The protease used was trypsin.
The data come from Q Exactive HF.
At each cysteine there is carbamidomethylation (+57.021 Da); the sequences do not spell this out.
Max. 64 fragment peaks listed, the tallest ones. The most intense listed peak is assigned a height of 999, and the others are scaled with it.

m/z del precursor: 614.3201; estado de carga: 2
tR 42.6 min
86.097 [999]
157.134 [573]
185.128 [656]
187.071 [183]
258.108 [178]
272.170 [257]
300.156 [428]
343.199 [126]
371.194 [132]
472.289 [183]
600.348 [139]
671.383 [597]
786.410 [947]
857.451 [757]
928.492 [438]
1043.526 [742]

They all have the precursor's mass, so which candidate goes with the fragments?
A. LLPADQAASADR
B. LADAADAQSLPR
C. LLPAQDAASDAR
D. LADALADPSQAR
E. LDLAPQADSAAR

Answer: B (LADAADAQSLPR).

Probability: 99%
Assignments: imm(L/I) 86.097; y7 786.410; y8 857.451; y10 1043.526; b2 185.128; y6 671.383; a2 157.134; y9 928.492; b3 300.156; y2 272.170; y4 472.289; internal AD 187.071; internal ADA 258.108; y5 600.348; b4 371.194; a4 343.199